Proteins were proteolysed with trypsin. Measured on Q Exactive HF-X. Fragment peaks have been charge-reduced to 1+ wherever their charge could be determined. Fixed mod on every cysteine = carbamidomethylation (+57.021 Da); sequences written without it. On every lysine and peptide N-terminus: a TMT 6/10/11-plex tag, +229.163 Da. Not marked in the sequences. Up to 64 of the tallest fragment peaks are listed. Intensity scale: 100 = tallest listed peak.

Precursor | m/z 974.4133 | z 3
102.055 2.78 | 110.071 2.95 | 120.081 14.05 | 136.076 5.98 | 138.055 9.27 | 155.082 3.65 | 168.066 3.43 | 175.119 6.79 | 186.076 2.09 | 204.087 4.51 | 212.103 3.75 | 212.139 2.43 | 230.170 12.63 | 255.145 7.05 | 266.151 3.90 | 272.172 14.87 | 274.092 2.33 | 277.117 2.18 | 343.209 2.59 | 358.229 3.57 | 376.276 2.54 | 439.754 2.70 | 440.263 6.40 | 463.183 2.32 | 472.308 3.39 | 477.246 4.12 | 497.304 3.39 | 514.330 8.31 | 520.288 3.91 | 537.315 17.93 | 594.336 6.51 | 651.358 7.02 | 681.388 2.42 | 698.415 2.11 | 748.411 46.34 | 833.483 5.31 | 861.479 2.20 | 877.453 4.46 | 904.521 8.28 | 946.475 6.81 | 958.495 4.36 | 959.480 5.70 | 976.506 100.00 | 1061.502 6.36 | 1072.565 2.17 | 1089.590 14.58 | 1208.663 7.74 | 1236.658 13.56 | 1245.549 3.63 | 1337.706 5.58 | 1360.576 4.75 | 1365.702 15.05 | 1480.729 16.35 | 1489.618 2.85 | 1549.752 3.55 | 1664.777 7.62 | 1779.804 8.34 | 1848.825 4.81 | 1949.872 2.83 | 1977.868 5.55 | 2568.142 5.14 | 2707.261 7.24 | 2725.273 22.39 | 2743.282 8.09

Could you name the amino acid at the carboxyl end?
That is arginine (R).

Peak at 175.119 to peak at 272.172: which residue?
Measured gap 97.053 versus residue mass 97.053: a match to proline (P).

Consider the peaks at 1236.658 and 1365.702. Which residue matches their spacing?
The observed gap, 129.044, agrees with the residue mass of glutamate (E), 129.043.

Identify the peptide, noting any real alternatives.
QRPSYDIFEDS[Phospho]DDS[Phospho]EPGGPPAPR
Match confidence: high
Runners-up: none in contention

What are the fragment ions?
976.506	b6
748.411	y8
537.315	y5
1480.729	b10
1365.702	b9
272.172	y2
1089.590	b7
120.081	imm(F)
1236.658	b8
230.170	cleaved tag
1779.804	b13-H3PO4
514.330	b2
1208.663	a8
1664.777	b12-H3PO4
255.145	y2-NH3
651.358	y7
946.475	y10-H3PO4
175.119	y1
594.336	y6
440.263	y4
1061.502	y11-H3PO4
136.076	imm(Y)
959.480	b6-NH3
1337.706	a9
833.483	a5
877.453	y9
958.495	b6-H2O
477.246	int PGGPPA
520.288	y5-NH3
266.151	int PPA
212.103	int PGG
155.082	int PG
358.229	b1
1549.752	b11-H3PO4
497.304	b2-NH3
102.055	imm(E)
343.209	y3
681.388	b4-NH3
463.183	int PSYD
861.479	b5
277.117	int FE
1072.565	b7-NH3
698.415	b4

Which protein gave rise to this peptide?
Histone-lysine N-methyltransferase 2B (KMT2B, Q9UMN6), residues 1082 to 1104.

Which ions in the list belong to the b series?
b1, b2, b4, b5, b6, b7, b8, b9 and b10.

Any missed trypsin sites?
Count: 0.